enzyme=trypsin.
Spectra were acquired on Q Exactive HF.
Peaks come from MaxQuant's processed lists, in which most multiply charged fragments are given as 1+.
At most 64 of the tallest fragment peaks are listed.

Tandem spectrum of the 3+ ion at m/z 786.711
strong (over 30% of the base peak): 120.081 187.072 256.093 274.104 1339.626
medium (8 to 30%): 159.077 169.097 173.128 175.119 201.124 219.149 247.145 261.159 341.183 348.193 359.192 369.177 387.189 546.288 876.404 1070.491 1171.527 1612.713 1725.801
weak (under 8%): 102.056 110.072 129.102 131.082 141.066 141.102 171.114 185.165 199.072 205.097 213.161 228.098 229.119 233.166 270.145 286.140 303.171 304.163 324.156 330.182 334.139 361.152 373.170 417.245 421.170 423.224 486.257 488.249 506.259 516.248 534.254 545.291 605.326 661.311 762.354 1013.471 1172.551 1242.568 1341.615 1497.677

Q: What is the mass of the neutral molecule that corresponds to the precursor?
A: The calculation (m/z − 1.00728) × 3 returns 2357.111 Da.

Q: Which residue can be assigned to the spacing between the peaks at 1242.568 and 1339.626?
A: Taking the difference yields 97.058, in agreement with proline (P), residue mass 97.053.

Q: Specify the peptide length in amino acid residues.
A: 22 residues.

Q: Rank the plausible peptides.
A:
#1 GESLFVLDGTPATGHNTDEIER | 99%

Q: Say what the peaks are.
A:
* 175.119 = y1 +R
* 304.163 = y2 +E
* 417.245 = y3 +I
* 546.288 = y4 +E
* 661.311 = y5 +D
* 762.354 = y6 +T
* 876.404 = y7 +N
* 1013.471 = y8 +H
* 1070.491 = y9 +G
* 1171.527 = y10 +T
* 1242.568 = y11 +A
* 1339.626 = y12 +P
* 1497.677 = y14 +GT
* 1612.713 = y15 +D
* 1725.801 = y16 +L
* 187.072 = b2 +GE
* 274.104 = b3 +S
* 387.189 = b4 +L
* 534.254 = b5 +F
* 373.170 = y6-17^2
* 256.093 = b3-18
* 369.177 = b4-18
* 516.248 = b5-18
* 159.077 = a2
* 359.192 = a4
* 506.259 = a5
* 141.102 = internal-PA-28
* 169.097 = internal-PA
* 173.128 = internal-SL-28
* 185.165 = internal-VL-28
* 201.124 = internal-SL
* 213.161 = internal-VL
* 219.149 = internal-FV-28
* 229.119 = internal-LD
* 233.166 = internal-LF-28
* 247.145 = internal-FV
* 261.159 = internal-LF
* 270.145 = internal-TPA
* 286.140 = internal-LDG
* 330.182 = internal-SLF-18
* 348.193 = internal-SLF
* 102.056 = immonium E
* 110.072 = immonium H
* 120.081 = immonium F

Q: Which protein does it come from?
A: Insulinase family protein (H16_A0364, Q0KEQ6), residues 384 to 405.

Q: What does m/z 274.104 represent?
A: m/z: 274.104 | Ion: b3 | Description: the first 3 residues (GES), charge 1+